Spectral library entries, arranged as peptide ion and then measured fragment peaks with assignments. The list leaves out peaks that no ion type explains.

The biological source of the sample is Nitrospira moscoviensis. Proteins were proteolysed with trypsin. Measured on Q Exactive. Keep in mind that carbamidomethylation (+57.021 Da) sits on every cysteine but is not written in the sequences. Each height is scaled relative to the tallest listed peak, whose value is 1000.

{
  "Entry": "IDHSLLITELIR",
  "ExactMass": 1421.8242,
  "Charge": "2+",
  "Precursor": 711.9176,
  "peak_mz": [110.071, 175.118, 225.097, 253.092, 366.172, 401.289, 435.195, 453.202, 548.280, 631.372, 744.448, 857.532, 970.625, 1057.653],
  "y": [1000, 349, 108, 122, 130, 106, 118, 102, 114, 226, 299, 315, 371, 453],
  "annotation": ["Imm-H", "y(1)", "internal-HS", "internal-DH", "b(3)", "y(3)", "b(4)-H2O", "b(4)", "b(5)-H2O", "y(5)", "y(6)", "y(7)", "y(8)", "y(9)"]
}
P(correct): 99%

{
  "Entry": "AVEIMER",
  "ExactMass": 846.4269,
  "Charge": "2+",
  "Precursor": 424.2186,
  "peak_mz": [72.081, 84.045, 86.097, 102.055, 104.053, 112.087, 143.117, 158.092, 171.112, 175.118, 201.123, 215.138, 225.123, 229.118, 243.133, 261.089, 287.134, 300.155, 304.161, 418.173, 435.200, 548.284, 659.316, 677.324],
  "y": [530, 35, 454, 58, 93, 21, 1000, 34, 286, 278, 43, 39, 32, 24, 42, 55, 67, 19, 78, 68, 176, 157, 65, 269],
  "annotation": ["Imm-V", "Imm-E-H2O", "Imm-L/I", "Imm-E", "Imm-M", "Imm-R-NH3", "a(2)", "y(1)-NH3", "b(2)", "y(1)", "internal-VE-CO", "internal-EI-CO", "internal-EI-H2O", "internal-VE", "internal-EI", "internal-ME", "y(2)-NH3", "b(3)", "y(2)", "y(3)-NH3", "y(3)", "y(4)", "y(5)-H2O", "y(5)"]
}
P(correct): 99%